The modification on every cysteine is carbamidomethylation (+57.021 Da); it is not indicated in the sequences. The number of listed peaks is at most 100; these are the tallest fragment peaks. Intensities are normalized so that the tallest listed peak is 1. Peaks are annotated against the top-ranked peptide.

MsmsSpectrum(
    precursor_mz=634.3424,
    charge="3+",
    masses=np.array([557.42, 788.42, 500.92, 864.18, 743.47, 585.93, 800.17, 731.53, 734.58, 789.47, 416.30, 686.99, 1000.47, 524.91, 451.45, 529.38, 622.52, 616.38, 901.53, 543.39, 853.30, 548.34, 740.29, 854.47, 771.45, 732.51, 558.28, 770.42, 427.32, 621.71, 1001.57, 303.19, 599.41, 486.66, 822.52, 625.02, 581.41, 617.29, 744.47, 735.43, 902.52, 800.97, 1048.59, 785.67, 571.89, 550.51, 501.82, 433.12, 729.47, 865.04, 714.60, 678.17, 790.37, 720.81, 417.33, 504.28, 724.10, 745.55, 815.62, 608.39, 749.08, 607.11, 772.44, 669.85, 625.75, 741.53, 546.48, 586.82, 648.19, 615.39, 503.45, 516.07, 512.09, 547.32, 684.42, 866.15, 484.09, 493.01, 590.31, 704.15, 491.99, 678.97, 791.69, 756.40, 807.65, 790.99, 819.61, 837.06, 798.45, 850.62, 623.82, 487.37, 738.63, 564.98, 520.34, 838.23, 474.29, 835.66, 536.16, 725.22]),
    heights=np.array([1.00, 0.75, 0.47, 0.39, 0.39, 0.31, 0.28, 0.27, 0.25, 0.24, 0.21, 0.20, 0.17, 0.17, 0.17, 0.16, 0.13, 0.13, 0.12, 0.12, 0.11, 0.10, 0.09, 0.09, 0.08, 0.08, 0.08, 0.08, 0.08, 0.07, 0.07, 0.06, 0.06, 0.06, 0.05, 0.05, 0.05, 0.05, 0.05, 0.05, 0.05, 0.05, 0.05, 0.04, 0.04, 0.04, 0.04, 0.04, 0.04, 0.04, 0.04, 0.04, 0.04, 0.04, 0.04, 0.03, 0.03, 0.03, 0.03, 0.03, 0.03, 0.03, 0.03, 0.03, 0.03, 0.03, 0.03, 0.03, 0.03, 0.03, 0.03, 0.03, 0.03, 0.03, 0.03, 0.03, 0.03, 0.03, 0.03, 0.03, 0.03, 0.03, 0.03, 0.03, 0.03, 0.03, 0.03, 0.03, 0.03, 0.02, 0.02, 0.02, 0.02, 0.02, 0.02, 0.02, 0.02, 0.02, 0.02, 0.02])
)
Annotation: 303.19 y2, 416.30 y3, 529.38 y4, 616.38 y5, 731.53 y6, 788.42 y7, 901.53 y8, 451.45 y8++, 1048.59 y9, 524.91 y9++, 740.29 b6, 853.30 b7, 1000.47 b8, 500.92 b8++, 557.42 b9++, 585.93 b10++, 686.99 b12++, 743.47 b13++, 800.17 b14++, 864.18 b15++, 770.42 y7-H2O, 771.45 y7-NH3, 548.34 b9-H2O++, 734.58 b13-H2O++, 417.33 y3 iso1, 617.29 y5 iso1, 732.51 y6 iso1, 772.44 y7-NH3 iso1, 789.47 y7 iso1, 902.52 y8 iso1, 1001.57 b8 iso1
Hits:
  EREPEVLFIGDSLIQR (99%)
Theoretical neutral mass: 1900.0054 Da | Explained intensity: 72% | Bond coverage: 10 of 15 | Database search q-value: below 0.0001 | Protein match: Platelet-activating factor acetylhydrolase IB subunit beta (CGI_10028126, K1QNQ0) | Species: Magallana gigas | Residues the ladder does not order: E1-V6

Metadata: The sample derives from Magallana gigas. Experimental condition: material: gill mitochondria; extract: phosphoprotein-enriched mitochondrial proteins. Cleaved with trypsin. MS2 resolution: low (0.5 m/z tolerance).